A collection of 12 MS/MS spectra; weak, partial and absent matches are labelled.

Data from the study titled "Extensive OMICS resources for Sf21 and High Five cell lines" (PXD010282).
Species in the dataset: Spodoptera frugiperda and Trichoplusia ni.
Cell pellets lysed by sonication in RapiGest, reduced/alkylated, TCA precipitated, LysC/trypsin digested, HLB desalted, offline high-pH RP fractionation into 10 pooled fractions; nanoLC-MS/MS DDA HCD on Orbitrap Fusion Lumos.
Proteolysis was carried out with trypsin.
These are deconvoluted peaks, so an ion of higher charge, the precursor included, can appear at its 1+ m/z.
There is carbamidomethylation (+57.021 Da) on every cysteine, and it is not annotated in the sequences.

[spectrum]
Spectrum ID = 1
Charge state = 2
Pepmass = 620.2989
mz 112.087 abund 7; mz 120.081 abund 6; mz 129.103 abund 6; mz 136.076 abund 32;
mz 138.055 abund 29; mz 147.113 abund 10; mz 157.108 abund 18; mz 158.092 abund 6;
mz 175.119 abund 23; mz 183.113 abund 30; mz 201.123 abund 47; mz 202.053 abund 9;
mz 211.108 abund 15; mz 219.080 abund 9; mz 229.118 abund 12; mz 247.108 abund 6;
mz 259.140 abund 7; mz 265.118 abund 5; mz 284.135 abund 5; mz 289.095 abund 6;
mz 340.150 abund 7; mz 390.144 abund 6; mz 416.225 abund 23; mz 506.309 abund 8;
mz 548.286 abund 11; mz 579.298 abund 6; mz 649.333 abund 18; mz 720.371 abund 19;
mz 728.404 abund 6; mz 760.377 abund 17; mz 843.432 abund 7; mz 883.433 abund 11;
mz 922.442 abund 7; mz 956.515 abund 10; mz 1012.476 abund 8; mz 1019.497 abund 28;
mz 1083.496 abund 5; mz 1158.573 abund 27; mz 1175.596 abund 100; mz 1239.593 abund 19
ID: RPPFFDGM[Oxidation]TR - fairly high
Modified residues: oxidation on M8
Calculated mass: 1238.5866 Da
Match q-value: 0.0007
Peaks accounted for:
mz,ion
112.087,Imm-R-NH3
120.081,Imm-F
157.108,y1-H2O
158.092,y1-NH3
175.119,y1
259.140,y2-NH3
416.225,y4-CH4SO
760.377,b6
922.442,y8-CH4SO
1019.497,y9-CH4SO
1083.496,y9
1239.593,precursor

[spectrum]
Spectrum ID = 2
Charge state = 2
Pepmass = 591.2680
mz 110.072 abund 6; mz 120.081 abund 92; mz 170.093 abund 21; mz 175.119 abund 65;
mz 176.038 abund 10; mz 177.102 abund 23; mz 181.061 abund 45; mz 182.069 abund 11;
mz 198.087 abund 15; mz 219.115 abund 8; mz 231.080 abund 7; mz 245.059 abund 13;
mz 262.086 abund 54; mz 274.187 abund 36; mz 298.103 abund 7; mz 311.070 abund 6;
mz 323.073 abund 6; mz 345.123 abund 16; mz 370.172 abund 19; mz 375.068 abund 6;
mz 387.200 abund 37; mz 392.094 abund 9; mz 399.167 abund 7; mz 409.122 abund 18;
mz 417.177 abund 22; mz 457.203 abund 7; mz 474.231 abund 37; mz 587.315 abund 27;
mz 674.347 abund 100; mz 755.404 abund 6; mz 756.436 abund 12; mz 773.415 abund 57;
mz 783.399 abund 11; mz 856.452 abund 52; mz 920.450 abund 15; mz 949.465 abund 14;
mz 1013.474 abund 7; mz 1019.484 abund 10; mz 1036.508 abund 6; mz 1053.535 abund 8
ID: NM[Oxidation]M[Oxidation]VSLSPDR - high
Modified residues: oxidation on M2 and oxidation on M3
Calculated mass: 1180.5216 Da
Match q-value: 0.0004
Peaks accounted for:
mz,ion
175.119,y1
198.087,b2-CH4SO
245.059,b2-NH3
262.086,b2
345.123,b3-CH4SO
370.172,y3-NH3
387.200,y3
392.094,b3-NH3
409.122,b3
457.203,y4-NH3
474.231,y4
587.315,y5
674.347,y6
755.404,y7-H2O
773.415,y7
856.452,y8-CH4SO
920.450,y8

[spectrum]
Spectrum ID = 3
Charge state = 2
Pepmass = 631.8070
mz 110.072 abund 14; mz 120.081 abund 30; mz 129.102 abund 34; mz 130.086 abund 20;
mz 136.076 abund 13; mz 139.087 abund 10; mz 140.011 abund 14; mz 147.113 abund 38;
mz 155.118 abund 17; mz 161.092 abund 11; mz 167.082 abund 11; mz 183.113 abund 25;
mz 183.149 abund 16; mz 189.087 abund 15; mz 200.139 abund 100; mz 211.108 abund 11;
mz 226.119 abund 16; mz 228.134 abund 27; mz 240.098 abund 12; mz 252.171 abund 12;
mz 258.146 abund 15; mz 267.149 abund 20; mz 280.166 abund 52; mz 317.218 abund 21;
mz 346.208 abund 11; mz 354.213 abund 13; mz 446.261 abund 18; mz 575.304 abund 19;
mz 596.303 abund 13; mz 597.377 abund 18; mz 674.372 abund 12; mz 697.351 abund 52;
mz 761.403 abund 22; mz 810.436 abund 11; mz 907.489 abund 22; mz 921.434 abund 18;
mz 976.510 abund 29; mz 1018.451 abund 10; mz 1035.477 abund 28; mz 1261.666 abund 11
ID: NLNCSVEEGLK - high
Modified residues: only the fixed ones
Calculated mass: 1261.5973 Da
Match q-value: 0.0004
Peaks accounted for:
mz,ion
129.102,y1-H2O
130.086,y1-NH3
147.113,y1
200.139,a2
211.108,b2-NH3
228.134,b2
317.218,y3
446.261,y4
575.304,y5
674.372,y6
761.403,y7
921.434,y8
1018.451,y9-NH3
1035.477,y9

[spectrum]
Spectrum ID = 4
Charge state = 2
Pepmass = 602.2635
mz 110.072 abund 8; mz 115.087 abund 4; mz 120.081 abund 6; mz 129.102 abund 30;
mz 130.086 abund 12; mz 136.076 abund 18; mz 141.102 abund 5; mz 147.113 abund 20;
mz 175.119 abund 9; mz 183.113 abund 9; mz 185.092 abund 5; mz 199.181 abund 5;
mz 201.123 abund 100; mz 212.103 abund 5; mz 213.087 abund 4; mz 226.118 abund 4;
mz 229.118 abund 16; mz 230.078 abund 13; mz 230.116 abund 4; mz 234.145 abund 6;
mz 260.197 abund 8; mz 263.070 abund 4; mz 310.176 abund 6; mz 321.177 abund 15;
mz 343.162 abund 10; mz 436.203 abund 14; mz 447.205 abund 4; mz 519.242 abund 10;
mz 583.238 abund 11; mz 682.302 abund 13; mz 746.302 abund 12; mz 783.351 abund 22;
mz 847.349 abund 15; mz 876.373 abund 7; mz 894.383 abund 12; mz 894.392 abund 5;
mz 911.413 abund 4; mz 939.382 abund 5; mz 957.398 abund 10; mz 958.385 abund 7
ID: DLQTYM[Oxidation]DSSK - high
Modified residues: oxidation on M6
Calculated mass: 1202.5125 Da
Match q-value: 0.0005
Peaks accounted for:
mz,ion
129.102,y1-H2O
130.086,y1-NH3
136.076,Imm-Y
147.113,y1
201.123,a2
229.118,b2
234.145,y2
263.070,M[Oxidation]D internal
321.177,y3
436.203,y4
519.242,y5-CH4SO
583.238,y5
682.302,y6-CH4SO
746.302,y6
783.351,y7-CH4SO
847.349,y7
911.413,y8-CH4SO
957.398,y8-H2O
958.385,y8-NH3

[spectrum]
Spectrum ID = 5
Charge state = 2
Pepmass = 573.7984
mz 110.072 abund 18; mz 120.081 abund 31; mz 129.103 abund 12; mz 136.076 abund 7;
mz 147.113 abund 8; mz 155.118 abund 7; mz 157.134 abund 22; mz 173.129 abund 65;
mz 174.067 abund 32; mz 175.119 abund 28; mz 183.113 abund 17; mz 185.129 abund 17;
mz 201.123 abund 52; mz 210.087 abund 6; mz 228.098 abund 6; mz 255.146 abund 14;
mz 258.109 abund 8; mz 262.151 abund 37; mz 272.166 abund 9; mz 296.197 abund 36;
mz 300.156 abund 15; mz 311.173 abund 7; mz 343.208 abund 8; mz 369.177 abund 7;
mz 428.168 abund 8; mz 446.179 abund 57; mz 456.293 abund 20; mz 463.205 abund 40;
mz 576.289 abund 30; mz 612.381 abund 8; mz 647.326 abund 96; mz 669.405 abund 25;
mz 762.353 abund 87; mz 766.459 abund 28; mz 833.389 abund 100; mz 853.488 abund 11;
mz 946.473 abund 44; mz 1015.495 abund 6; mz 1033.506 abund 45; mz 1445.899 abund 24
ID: LSLDAVQMNR - medium or LSLADVQMNR - very low
Peaks accounted for, assuming the first:
mz,ion
173.129,a2
175.119,y1
183.113,b2-H2O
201.123,b2
296.197,b3-H2O
300.156,LDA internal
647.326,y5
833.389,y7
946.473,y8
1015.495,y9-H2O
1033.506,y9

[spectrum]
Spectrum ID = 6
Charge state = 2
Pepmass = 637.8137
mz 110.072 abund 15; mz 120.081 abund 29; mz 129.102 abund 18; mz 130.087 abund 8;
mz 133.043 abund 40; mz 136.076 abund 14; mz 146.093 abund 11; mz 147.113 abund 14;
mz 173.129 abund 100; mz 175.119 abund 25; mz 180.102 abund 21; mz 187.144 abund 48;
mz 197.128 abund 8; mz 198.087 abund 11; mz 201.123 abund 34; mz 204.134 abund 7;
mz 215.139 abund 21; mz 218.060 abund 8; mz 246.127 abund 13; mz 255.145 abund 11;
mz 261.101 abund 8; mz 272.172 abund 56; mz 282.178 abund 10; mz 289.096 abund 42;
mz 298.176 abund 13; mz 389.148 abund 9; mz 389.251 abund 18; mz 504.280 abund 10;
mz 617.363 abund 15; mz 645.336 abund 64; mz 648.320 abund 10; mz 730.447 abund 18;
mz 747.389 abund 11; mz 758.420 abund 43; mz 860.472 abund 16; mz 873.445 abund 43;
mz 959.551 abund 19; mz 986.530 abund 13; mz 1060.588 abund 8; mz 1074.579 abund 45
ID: AGCIDLPFEPR - high
Modified residues: only the fixed ones
Calculated mass: 1273.6125 Da
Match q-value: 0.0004
Peaks accounted for:
mz,ion
120.081,Imm-F
133.043,Imm-C(cam)
175.119,y1
255.145,y2-NH3
261.101,a3
272.172,y2
289.096,b3
389.148,CID internal
645.336,y5
758.420,y6
873.445,y7
986.530,y8

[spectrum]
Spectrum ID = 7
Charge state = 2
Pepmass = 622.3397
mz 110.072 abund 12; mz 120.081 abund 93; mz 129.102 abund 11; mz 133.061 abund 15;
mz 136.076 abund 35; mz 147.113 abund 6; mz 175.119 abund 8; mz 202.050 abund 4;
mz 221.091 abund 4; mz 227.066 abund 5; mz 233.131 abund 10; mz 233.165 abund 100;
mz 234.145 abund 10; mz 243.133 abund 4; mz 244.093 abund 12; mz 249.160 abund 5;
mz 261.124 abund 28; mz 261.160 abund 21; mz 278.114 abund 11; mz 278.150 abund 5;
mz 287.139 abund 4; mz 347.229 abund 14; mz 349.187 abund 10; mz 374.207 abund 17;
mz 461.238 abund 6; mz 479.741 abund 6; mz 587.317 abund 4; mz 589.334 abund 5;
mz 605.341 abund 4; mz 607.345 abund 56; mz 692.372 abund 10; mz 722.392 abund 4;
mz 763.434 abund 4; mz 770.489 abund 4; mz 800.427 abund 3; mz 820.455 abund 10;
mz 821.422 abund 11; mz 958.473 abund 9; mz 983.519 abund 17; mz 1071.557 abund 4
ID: FIYGGVPYLSK - high
Modified residues: none
Calculated mass: 1242.6649 Da
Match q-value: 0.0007
Peaks accounted for:
mz,ion
120.081,Imm-F
129.102,y1-H2O
136.076,Imm-Y
147.113,y1
221.091,YG internal
233.131,PY-CO internal
233.165,a2
234.145,y2
261.124,PY internal
261.160,b2
278.114,YGG internal
347.229,y3
374.207,PYL internal
461.238,PYLS internal
589.334,y5-H2O
607.345,y5
763.434,y7
820.455,y8
983.519,y9

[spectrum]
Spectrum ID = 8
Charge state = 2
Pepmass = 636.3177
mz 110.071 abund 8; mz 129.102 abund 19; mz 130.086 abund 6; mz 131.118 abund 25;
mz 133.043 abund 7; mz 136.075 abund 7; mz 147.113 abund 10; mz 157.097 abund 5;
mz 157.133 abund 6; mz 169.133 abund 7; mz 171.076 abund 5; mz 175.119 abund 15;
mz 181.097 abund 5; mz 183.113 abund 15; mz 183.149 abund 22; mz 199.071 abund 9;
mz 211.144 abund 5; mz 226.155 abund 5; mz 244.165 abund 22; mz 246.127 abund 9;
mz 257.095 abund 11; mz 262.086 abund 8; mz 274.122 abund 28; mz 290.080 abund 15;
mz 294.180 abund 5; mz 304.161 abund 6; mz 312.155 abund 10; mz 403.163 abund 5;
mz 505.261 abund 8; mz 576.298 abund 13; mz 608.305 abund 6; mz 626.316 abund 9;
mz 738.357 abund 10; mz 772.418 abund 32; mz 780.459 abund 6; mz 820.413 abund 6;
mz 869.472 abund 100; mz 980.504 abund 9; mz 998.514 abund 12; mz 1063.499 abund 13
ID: ICEPPVASSSPK - high
Modified residues: only the fixed ones
Calculated mass: 1270.6227 Da
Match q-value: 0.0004
Peaks accounted for:
mz,ion
129.102,y1-H2O
130.086,y1-NH3
133.043,Imm-C(cam)
147.113,y1
226.155,y2-H2O
244.165,y2
246.127,a2
262.086,CE-CO internal
274.122,b2
290.080,CE internal
294.180,PPV internal
403.163,b3
505.261,y5
576.298,y6
772.418,y8
869.472,y9
980.504,y10-H2O
998.514,y10

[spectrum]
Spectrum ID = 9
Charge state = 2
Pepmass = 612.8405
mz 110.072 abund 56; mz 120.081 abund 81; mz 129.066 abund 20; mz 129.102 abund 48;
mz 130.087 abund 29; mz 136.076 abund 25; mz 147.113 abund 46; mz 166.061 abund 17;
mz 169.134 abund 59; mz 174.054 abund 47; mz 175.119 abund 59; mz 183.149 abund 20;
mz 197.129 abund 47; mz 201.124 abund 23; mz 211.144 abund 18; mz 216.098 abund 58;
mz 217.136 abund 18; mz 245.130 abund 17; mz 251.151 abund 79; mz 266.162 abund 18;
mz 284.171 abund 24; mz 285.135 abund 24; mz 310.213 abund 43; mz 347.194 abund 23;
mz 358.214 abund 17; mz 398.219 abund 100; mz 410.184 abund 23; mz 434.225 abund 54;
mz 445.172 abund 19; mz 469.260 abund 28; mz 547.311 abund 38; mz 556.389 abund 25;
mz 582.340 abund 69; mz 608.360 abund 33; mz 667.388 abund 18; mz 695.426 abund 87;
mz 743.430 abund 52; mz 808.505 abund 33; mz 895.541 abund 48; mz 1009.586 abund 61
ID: TNNSLILFFR - high
Modified residues: none
Calculated mass: 1223.6663 Da
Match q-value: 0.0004
Peaks accounted for:
mz,ion
120.081,Imm-F
175.119,y1
216.098,b2
469.260,y3
582.340,y4
695.426,y5
808.505,y6
895.541,y7
1009.586,y8

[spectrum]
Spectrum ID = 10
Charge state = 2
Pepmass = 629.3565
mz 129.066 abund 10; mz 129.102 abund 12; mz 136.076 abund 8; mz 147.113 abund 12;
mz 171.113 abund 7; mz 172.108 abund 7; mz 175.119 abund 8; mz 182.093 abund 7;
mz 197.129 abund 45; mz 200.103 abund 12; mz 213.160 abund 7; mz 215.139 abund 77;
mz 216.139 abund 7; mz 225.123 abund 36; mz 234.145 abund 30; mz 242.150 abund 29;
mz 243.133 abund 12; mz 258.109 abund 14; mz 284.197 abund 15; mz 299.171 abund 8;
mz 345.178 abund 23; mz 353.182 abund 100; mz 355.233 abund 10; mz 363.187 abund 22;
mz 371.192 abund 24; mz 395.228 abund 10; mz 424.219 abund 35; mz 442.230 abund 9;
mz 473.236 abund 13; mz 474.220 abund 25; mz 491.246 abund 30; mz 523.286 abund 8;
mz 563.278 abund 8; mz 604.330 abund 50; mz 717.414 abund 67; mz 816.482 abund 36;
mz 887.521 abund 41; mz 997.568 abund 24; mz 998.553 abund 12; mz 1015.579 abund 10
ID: ELQAVLLQESK - high
Modified residues: none
Calculated mass: 1256.6976 Da
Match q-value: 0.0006
Peaks accounted for:
mz,ion
129.102,y1-H2O
147.113,y1
171.113,AV internal
172.108,QA-CO internal
200.103,QA internal
213.160,VL internal
215.139,a2
225.123,b2-H2O
234.145,y2
242.150,LQ internal
243.133,b2
258.109,QE internal
284.197,AVL internal
299.171,QAV internal
345.178,y3-H2O
353.182,b3-H2O
355.233,LLQ internal
363.187,y3
371.192,b3
424.219,b4-H2O
442.230,b4
473.236,y4-H2O
474.220,y4-NH3
491.246,y4
523.286,b5-H2O
604.330,y5
717.414,y6
816.482,y7
887.521,y8
997.568,y9-H2O
998.553,y9-NH3
1015.579,y9

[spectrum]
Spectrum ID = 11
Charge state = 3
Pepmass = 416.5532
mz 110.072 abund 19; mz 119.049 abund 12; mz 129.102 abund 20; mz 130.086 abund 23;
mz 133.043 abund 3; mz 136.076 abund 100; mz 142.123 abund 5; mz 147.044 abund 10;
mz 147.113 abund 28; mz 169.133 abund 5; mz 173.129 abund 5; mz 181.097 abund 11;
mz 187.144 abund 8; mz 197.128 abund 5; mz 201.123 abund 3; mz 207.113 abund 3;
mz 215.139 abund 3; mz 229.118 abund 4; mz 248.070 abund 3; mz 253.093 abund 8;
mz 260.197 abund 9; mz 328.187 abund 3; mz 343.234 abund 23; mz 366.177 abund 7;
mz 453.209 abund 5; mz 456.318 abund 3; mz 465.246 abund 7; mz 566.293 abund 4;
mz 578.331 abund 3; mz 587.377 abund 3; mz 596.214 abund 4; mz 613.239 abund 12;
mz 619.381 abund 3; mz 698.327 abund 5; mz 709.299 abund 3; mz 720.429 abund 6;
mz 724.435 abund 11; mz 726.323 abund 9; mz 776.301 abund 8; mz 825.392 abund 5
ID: YCSLHDIVIK - high
Modified residues: only the fixed ones
Calculated mass: 1246.6380 Da
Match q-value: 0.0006
Peaks accounted for:
mz,ion
110.072,Imm-H
129.102,y1-H2O
130.086,y1-NH3
133.043,Imm-C(cam)
136.076,Imm-Y
147.113,y1
173.129,SL-CO internal
201.123,SL internal
229.118,DI internal
248.070,CS internal
253.093,HD internal
260.197,y2
328.187,DIV internal
366.177,LHD internal
453.209,SLHD internal
465.246,HDIV internal
587.377,y5
724.435,y6
776.301,b6

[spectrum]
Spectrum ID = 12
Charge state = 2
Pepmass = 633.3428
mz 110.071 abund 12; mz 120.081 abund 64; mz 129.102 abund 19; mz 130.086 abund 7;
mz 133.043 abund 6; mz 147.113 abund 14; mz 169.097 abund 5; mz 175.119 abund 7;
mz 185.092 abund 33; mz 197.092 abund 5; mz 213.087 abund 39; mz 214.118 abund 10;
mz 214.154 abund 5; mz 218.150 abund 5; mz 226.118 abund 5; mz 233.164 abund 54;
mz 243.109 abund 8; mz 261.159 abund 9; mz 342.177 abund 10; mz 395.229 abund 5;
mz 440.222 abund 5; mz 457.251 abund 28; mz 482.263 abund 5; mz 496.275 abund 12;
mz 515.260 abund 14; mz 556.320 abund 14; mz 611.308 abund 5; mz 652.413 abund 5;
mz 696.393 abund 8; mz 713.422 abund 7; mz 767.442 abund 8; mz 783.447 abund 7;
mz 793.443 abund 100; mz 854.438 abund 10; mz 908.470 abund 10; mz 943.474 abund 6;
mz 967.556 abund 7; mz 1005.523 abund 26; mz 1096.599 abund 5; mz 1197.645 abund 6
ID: FLPDPSITTFK - high
Modified residues: none
Calculated mass: 1264.6703 Da
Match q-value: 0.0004
Peaks accounted for:
mz,ion
120.081,Imm-F
129.102,y1-H2O
130.086,y1-NH3
147.113,y1
185.092,PS internal
213.087,PD internal
233.164,a2
261.159,b2
395.229,y3
496.275,y4
696.393,y6
793.443,y7
908.470,y8
1005.523,y9